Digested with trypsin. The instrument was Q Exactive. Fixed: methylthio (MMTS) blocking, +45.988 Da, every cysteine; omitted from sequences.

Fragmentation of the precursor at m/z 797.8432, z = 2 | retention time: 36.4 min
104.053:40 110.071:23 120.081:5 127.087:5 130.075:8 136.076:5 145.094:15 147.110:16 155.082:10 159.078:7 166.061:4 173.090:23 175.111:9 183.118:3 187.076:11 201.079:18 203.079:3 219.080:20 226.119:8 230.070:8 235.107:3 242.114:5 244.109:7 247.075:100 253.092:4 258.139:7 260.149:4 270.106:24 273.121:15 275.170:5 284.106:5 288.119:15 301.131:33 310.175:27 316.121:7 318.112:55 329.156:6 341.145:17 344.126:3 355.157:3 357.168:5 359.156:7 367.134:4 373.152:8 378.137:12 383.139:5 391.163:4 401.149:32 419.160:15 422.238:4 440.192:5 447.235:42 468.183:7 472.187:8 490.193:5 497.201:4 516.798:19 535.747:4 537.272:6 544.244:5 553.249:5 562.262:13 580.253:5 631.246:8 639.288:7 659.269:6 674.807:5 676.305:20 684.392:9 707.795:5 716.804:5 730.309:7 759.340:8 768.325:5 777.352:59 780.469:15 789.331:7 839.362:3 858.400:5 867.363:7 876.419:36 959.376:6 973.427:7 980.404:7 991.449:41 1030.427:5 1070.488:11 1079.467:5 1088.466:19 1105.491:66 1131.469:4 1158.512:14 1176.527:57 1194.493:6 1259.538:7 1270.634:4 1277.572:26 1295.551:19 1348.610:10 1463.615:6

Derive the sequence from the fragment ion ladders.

From precursor m/z 797.8432 and charge 2+, the neutral mass comes to 1593.672 Da.

y series, C-terminal residue first, counted from water plus a proton (19.018):
y1 147.110: +128.092 = K
y2 310.175: +163.065 = Y
y3 447.235: +137.060 = H
y4 562.262: +115.027 = D
y5 676.305: +114.043 = N
y6 777.352: +101.047 = T
y7 876.419: +99.067 = V
y8 991.449: +115.030 = D
y9 1105.491: +114.042 = N
y10 1176.527: +71.036 = A
y11 1277.572: +101.045 = T
y12 1348.610: +71.038 = A
Remainder from the last y ion to MH+: 246.07 = a gap that fits C(+45.99) + P, or D + M (order open)

b-ion series, N-terminus onward, starting at 1.007 (a proton):
b2 247.075: +246.068 = a gap that fits C(+45.99) + P, or D + M (order open)
b3 318.112: +71.037 = A
b4 419.160: +101.048 = T
b5 490.193: +71.033 = A

What the steps support is <246.068>ATANDVTNDHYK; they leave the rest open.

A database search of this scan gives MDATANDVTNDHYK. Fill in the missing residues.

MD weighs 246.067, for the gap of 246.068.
Whole peptide: calculated 1593.673 Da, measured 1593.672.

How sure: 0.99
Annotated peaks: 147.11 = y1 | 310.18 = y2 | 447.24 = y3 | 562.26 = y4 | 676.31 = y5 | 777.35 = y6 | 876.42 = y7 | 991.45 = y8 | 1105.49 = y9 | 553.25 = y9²⁺ | 1176.53 = y10 | 1277.57 = y11 | 639.29 = y11²⁺ | 1348.61 = y12 | 674.81 = y12²⁺ | 247.08 = b2 | 318.11 = b3 | 419.16 = b4 | 490.19 = b5 | 759.34 = y6-H2O | 858.40 = y7-H2O | 973.43 = y8-H2O | 1088.47 = y9-NH3 | 1158.51 = y10-H2O | 580.25 = y10-NH3²⁺ | 401.15 = b4-H2O | 472.19 = b5-H2O | 219.08 = a2 | 391.16 = a4 | 789.33 = precursor-NH3²⁺ | 155.08 = int(AT-H2O) | 173.09 = int(AT) | 253.09 = int(DH) | 270.11 = int(DAT-H2O) | 288.12 = int(DAT) | 301.13 = int(HY) | 359.16 = int(DATA) | 367.13 = int(NDH) | 468.18 = int(TNDH) | 104.05 = immonium M | 110.07 = immonium H | 136.08 = immonium Y